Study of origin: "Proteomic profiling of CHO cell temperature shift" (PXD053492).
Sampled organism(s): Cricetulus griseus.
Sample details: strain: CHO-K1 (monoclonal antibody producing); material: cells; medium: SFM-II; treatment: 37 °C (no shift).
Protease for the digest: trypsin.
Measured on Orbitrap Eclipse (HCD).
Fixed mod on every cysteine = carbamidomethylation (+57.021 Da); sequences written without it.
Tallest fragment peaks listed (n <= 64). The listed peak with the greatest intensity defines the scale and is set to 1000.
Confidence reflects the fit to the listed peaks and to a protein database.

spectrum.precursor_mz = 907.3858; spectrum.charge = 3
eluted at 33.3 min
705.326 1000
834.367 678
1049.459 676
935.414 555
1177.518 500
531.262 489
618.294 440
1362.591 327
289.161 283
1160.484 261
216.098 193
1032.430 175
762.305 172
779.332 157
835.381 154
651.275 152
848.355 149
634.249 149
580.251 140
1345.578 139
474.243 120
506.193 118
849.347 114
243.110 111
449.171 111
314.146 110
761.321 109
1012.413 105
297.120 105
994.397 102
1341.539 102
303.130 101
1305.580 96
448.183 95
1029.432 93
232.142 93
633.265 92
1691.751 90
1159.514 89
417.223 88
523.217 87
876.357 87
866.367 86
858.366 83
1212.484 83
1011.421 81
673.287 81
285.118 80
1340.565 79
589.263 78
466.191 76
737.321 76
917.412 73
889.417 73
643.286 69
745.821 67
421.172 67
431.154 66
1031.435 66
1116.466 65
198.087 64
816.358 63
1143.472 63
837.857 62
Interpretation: QSSYGQQSYSNQGQQNTESSGGQGGR
Confidence: confident
PTMs: none | Molecular formula: C106H162N38O47 | Monoisotopic mass: 2719.1455 Da | Cleavages seen: 23 of 25 | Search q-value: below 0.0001 | Precursor neutral mass: 2719.136 Da
Fragment annotation:
- 705.326: y8
- 834.367: y9
- 1049.459: y11
- 935.414: y10
- 1177.518: y12
- 531.262: y6
- 618.294: y7
- 1362.591: y14
- 289.161: y3
- 1160.484: y12-NH3
- 216.098: b2
- 1032.430: y11-NH3
- 762.305: b7-NH3
- 779.332: b7
- 651.275: b6
- 848.355: b8-H2O
- 634.249: b6-NH3
- 580.251: y12-H2O++
- 1345.578: y14-NH3
- 474.243: y5
- 506.193: b5-NH3
- 849.347: b8-NH3
- 243.110: int(NQ)
- 449.171: b4-NH3
- 314.146: int(GQQ)
- 761.321: b7-H2O
- 1012.413: b9-NH3
- 1341.539: b12-NH3
- 303.130: b3
- 1305.580: y13
- 448.183: b4-H2O
- 1029.432: b9
- 232.142: y2
- 633.265: b6-H2O
- 1691.751: y17
- 1159.514: y12-H2O
- 417.223: y4
- 523.217: b5
- 866.367: b8
- 1212.484: b11-H2O
- 1011.421: b9-H2O
- 673.287: y14-NH3++
- 285.118: b3-H2O
- 1340.565: b12-H2O
- 589.263: y12++
- 466.191: b4
- 737.321: y15-NH3++
- 917.412: y10-H2O
- 745.821: y15++
- 1031.435: y11-H2O
- 1116.466: b10
- 198.087: b2-H2O
- 816.358: y9-H2O
- 837.857: y17-NH3++